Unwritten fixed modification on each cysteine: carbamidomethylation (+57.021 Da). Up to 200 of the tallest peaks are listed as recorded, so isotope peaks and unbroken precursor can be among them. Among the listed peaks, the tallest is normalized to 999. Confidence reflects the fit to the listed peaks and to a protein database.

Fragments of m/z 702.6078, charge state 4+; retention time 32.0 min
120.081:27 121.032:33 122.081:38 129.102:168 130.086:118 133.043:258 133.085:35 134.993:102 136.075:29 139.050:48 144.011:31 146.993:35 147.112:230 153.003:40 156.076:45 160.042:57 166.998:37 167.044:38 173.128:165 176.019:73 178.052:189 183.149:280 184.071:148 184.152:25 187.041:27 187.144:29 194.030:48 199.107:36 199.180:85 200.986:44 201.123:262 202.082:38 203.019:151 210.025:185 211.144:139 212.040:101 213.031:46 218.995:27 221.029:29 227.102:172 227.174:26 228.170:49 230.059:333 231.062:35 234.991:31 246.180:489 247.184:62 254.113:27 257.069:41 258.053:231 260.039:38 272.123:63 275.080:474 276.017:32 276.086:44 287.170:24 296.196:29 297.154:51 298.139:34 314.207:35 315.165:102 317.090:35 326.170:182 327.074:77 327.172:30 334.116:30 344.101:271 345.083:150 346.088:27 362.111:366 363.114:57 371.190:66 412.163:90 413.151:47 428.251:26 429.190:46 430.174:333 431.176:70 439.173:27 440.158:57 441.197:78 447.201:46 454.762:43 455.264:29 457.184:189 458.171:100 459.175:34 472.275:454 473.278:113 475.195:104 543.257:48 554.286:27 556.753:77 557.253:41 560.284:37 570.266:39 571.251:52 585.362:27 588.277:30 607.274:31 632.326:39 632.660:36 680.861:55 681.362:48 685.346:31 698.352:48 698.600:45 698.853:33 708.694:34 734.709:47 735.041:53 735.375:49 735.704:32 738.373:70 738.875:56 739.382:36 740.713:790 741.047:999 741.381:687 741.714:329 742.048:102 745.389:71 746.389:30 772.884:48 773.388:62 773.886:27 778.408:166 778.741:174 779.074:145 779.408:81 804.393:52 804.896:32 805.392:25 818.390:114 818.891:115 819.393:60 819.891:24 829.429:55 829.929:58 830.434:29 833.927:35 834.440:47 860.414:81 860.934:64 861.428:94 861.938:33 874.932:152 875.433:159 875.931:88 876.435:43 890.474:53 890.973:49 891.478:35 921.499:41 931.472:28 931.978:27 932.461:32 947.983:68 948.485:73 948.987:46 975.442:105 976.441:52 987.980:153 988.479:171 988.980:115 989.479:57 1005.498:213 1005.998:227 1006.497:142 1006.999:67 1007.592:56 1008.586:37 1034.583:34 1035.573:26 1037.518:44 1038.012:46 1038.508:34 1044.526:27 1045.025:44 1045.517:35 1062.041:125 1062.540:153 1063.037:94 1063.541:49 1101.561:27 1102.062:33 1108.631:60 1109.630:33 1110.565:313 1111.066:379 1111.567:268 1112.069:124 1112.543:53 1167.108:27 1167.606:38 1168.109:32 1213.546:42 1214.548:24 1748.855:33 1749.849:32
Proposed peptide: CNSLLPLDDIVRVVTHDDCIPEVK
Est. probability: 0.99
PTMs: only the fixed ones
Molecular formula: C120H199N33O40S2
Calculated mass: 2806.3994 Da
Bond coverage: 18 of 23
Protein match: Inositol 1,4,5-trisphosphate-gated calcium channel ITPR2 (Itpr2, Q9Z329)
Position in protein: 1397-1420
Fragment assignments: 741.05 = y19+++ M+1; 740.71 = y19+++; 741.38 = y19+++ M+2; 246.18 = y2+; 275.08 = b2+; 472.28 = y4+; 1111.07 = y19++ M+1; 362.11 = b3+; 741.71 = y19+++ M+3; 1110.57 = y19++; 183.15 = internal-LP-CO; 344.10 = b3-H2O+; 1111.57 = y19++ M+2; 201.12 = internal-SL; 133.04 = a1+; 258.05 = b2-NH3+; 147.11 = y1+; 1006.00 = y17++ M+1; 1005.50 = y17++; 457.18 = b4-H2O+; 326.17 = internal-PLD; 778.74 = y20+++ M+1; 227.10 = internal-PE; 129.10 = y1-H2O+; 778.41 = y20+++; 173.13 = internal-SL-CO; 1062.54 = y18++ M+1; 345.08 = b3-NH3+; 184.07 = internal-NS-H2O; 779.07 = y20+++ M+2; 1006.50 = y17++ M+2; 211.14 = internal-LP; 1062.04 = y18++; 1112.07 = y19++ M+3; 130.09 = y1-NH3+; 473.28 = y4+ M+1; 975.44 = y8+; 475.20 = b4+; 315.17 = internal-NSL; 458.17 = b4-NH3+; 1063.04 = y18++ M+2; 199.18 = internal-LL-CO; 860.41 = y7+; 779.41 = y20+++ M+3; 441.20 = internal-PLDD; 556.75 = y9++; 948.49 = y16++ M+1; 745.39 = y6+; 947.98 = y16++; 1007.00 = y17++ M+3; 247.18 = y2+ M+1; 363.11 = b3+ M+1; 890.47 = y15++; 976.44 = y8+ M+1; 571.25 = b5-NH3+; 297.15 = internal-NSL-H2O; 1063.54 = y18++ M+3; 890.97 = y15++ M+1; 228.17 = y2-H2O+; 698.35 = parent-NH3++++; 447.20 = a4+; 948.99 = y16++ M+2; 698.60 = parent-NH3++++ M+1; 276.09 = b2+ M+1; 1213.55 = y10+; 257.07 = b2-H2O+; 557.25 = y9++ M+1; 570.27 = b5-H2O+; 632.33 = y16+++; 1167.61 = y20++ M+1; 202.08 = internal-NS; 560.28 = a5+; 199.11 = internal-PE-CO; 632.66 = y16+++ M+1; 314.21 = internal-SLL; 833.93 = y14++; 891.48 = y15++ M+2; 231.06 = internal-DD; 459.18 = b4-NH3+ M+1; 698.85 = parent-NH3++++ M+2; 1102.06 = y19-H2O++ M+1; 1168.11 = y20++ M+2; 607.27 = y10++; 327.17 = internal-PLD M+1; 588.28 = b5+; 746.39 = y6+ M+1; 334.12 = a3+; 296.20 = internal-SLL-H2O; 585.36 = y5+; 1167.11 = y20++; 1101.56 = y19-H2O++; 346.09 = b3-NH3+ M+1; 428.25 = internal-NSLL; 227.17 = internal-LL; 184.15 = internal-LP-CO M+1; 1214.55 = y10+ M+1

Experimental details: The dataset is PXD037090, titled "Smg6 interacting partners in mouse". The sample analysed here came from Mus musculus. Sample details: material: testis lysate; treatment: immunoprecipitation with anti-SMG7. Cleaved with trypsin. Instrument and fragmentation method: LTQ Orbitrap Elite, HCD.